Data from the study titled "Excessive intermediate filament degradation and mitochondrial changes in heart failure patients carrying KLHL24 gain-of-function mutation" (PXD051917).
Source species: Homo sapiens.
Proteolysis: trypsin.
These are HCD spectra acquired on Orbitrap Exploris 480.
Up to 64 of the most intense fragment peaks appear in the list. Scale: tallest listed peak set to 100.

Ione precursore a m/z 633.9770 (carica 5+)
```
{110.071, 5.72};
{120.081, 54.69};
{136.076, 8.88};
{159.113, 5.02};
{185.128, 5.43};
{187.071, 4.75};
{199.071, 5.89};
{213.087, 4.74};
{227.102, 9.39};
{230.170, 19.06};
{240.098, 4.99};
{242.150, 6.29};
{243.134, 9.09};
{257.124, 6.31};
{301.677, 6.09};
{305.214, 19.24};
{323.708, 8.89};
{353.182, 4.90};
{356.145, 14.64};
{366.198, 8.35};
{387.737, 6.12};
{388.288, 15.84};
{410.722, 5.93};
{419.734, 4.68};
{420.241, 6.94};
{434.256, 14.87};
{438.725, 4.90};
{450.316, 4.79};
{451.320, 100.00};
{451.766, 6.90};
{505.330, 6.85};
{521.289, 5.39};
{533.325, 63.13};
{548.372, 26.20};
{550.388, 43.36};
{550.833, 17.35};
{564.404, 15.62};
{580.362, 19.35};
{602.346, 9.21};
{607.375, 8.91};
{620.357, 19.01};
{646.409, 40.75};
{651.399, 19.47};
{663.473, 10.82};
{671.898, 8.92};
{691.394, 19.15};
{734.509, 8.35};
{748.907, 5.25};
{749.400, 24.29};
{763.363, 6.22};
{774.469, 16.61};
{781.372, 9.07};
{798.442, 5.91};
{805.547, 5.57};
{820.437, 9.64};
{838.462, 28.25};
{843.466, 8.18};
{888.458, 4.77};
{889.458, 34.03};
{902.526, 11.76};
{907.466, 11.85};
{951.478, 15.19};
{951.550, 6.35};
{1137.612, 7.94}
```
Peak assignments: 451.320 y1 | 550.388 y2 | 663.473 y3 | 734.509 y4 | 805.547 y5 | 434.256 b1 | 533.325 b2 | 646.409 b3 | 774.469 b4 | 902.526 b5 | 671.898 y10-H2O++ | 505.330 a2 | 356.145 internal PEE | 305.214 tag ion
Candidate peptides:
1. (+304.21)-EVLQQLETQK(+304.21)SPEELAALVK(+304.21) (99%)
Modified residues: a TMTpro tag on the N-terminus, a TMTpro tag on K10 and a TMTpro tag on K20; Elemental formula: C123[13C]21H244N28[15N]6O43; Mass error: +0.3 ppm; Intensity explained: 39%; Bonds covered: 10 of 19; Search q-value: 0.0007; Species: Homo sapiens; Observed mass: 3164.849 Da; Residues whose order the peaks leave open: L6-L15
Looks chimeric with: (+304.21)-LSDAFLGELAEK(+304.21) [z=3] - 580.362 y2 | 620.357 b3 | 651.399 y3 | 691.394 b4 | 838.462 b5 | 951.550 b6 | 1137.612 b8